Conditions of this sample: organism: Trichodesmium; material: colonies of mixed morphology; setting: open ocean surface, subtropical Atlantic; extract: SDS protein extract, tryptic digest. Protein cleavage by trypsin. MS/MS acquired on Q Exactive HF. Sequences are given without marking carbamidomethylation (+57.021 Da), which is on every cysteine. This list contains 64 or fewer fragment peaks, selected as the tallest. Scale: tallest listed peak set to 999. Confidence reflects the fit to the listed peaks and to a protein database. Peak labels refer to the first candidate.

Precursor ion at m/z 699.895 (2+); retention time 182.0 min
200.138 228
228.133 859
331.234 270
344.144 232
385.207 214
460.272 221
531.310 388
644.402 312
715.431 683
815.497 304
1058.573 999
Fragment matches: y_3 at 331.234; y_4 at 460.272; y_5 at 531.310; y_6 at 644.402; y_7 at 715.431; y_10 at 1058.573; b_3 at 228.133; a_3 at 200.138; int(DEV) at 344.144; int(ALAE) at 385.207
Peptide call: GGIIDEVALAEALK
Confidence: 99%
Molecular formula: C62H107N15O21 | Share of listed intensity explained: 94% | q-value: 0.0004 | Measured neutral mass: 1397.775 Da | Stretches of unproven order: G1-I3, D5-V7, A12-K14